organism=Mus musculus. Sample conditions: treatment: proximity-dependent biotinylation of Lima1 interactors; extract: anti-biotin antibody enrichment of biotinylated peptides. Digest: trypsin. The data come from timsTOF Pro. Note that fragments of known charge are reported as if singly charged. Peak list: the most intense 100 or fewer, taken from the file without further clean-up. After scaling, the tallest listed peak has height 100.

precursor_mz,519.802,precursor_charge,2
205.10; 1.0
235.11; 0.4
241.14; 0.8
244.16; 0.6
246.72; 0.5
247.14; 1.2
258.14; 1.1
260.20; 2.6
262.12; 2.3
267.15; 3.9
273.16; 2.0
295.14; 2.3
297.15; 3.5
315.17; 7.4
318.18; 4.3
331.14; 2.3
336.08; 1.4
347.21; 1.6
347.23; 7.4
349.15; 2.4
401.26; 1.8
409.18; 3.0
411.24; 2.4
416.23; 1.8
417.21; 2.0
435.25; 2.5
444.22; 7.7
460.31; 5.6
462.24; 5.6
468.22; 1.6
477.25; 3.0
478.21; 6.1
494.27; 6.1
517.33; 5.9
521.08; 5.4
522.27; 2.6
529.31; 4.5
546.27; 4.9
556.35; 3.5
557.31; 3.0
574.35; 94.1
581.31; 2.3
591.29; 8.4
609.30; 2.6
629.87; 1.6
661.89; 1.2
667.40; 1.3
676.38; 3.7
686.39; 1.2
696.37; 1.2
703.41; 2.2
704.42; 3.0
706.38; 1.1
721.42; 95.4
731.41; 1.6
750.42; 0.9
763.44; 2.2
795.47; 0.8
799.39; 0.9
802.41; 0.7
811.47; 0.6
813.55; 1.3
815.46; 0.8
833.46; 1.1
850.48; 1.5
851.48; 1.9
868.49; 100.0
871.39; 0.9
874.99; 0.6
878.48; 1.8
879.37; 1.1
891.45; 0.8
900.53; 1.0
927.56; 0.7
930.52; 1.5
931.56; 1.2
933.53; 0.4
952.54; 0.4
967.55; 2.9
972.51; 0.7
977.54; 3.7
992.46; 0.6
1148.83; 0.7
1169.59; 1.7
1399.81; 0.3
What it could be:
1. AVFFGGLSIK (0.99)
PTMs: none
Elemental formula: C51H79N11O12
Monoisotopic mass: 1037.5910 Da
Matched intensity: 74%
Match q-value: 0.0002
From protein: Spliceosome RNA helicase Ddx39b (Ddx39b, Q9Z1N5)
Location: 146-155
Species: Mus musculus
Stretches of unproven order: I9-K10
Fragment assignments: 205.10 int(FG), 247.14 int(VF), 258.14 int(GLS), 260.20 y2, 262.12 int(FGG), 267.15 int(FF-28), 295.14 int(FF), 315.17 int(GGLS), 318.18 b3, 347.23 y3, 409.18 int(FFGG), 460.31 y4, 494.27 a5, 517.33 y5, 522.27 b5, 556.35 y6-18, 574.35 y6, 703.41 y7-18, 721.42 y7, 850.48 y8-18, 868.49 y8, 967.55 y9